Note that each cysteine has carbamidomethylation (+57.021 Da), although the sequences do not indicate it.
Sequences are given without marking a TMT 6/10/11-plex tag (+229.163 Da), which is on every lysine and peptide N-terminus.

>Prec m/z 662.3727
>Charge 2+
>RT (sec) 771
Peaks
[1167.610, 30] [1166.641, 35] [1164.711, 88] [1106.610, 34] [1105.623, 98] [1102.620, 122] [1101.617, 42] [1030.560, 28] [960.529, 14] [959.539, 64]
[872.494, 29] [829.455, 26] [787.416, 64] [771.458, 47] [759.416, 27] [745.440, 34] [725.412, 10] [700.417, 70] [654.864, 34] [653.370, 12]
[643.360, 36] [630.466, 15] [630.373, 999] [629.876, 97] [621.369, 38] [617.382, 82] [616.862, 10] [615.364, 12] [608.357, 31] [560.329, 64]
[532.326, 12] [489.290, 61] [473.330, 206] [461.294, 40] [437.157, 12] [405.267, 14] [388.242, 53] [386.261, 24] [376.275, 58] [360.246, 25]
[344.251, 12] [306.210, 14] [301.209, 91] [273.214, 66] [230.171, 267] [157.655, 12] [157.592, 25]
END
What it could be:
1) ASTAM[+15.9949]GSPK: 99%
Modified residues: oxidation on M5; Elemental formula: C50[13C]8H100N12[15N]2O18S; Theoretical neutral mass: 1322.7270 Da; Matched intensity: 68%; Protein match: Isoform 6 of Tenascin (TNC, P24821-6); Species: Homo sapiens
Identified fragments: whole tag 230.171, a1 273.214, b1 301.209, a2 360.246, y1 376.275, b2 388.242, a3 461.294, y2 473.330, b3 489.290, b4 560.329, y4 617.382, precursor-CH4SO++ 630.373, b5-CH4SO 643.360, precursor-H2O++ 653.370, y6-CH4SO 771.458, b7-CH4SO 787.416, y8-CH4SO 959.539

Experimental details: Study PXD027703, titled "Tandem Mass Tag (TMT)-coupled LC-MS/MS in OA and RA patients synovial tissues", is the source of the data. The analysed material came from Homo sapiens. Conditions of this sample: run type: fraction series; material: synovial tissue; mixed groups: rheumatoid arthritis pools and osteoarthritis pools; extract: high pH reversed-phase peptide fraction. The protein sample was treated with trypsin for digestion. Tandem mass spectra were obtained on Q Exactive by means of HCD fragmentation.